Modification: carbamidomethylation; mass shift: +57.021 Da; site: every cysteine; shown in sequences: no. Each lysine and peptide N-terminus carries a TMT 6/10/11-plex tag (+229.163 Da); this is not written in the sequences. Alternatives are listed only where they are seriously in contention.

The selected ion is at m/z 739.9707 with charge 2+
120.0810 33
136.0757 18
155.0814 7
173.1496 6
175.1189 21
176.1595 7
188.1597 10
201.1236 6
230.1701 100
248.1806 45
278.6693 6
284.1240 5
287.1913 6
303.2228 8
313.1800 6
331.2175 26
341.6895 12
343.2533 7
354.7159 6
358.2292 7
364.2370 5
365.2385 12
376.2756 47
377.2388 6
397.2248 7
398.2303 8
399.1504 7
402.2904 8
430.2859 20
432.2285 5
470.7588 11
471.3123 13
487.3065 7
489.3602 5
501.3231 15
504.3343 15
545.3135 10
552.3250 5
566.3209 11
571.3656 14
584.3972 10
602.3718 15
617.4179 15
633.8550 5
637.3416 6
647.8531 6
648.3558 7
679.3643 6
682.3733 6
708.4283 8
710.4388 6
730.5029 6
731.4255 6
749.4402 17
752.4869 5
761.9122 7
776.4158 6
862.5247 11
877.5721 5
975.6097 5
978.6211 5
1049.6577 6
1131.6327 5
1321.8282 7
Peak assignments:
- 376.2756: y1+
- 504.3343: y2+
- 617.4179: y3+
- 730.5029: y4+
- 877.5721: y5+
- 978.6211: y6+
- 1049.6577: y7+
- 331.2175: b1+
- 430.2859: b2+
- 501.3231: b3+
- 602.3718: b4+
- 749.4402: b5+
- 862.5247: b6+
- 975.6097: b7+
- 487.3065: y2-NH3+
- 731.4255: b5-H2O+
- 303.2228: a1+
- 402.2904: a2+
- 120.0810: imm. F
- 230.1701: whole tag
Rank 1: TVATFILQK
Reliability: 0.99
Alternative assignments: none
Modified residues: only the fixed ones
Monoisotopic mass: 1477.9274 Da
Mass error: -0.4 ppm
Matched intensity: 49%
Bond coverage: 8 of 8
Source protein: CCR4-NOT transcription complex subunit 9 (CNOT9, Q92600)
Location: 180-188
Order not fixed by the main ion series: none

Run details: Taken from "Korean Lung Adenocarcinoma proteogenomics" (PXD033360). Species: Homo sapiens. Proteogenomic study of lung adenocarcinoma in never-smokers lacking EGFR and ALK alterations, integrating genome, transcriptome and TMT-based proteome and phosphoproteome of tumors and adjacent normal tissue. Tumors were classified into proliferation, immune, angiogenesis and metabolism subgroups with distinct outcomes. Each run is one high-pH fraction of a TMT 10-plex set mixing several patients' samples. Digestion: trypsin. MS instrument: Q Exactive | fragmentation: HCD.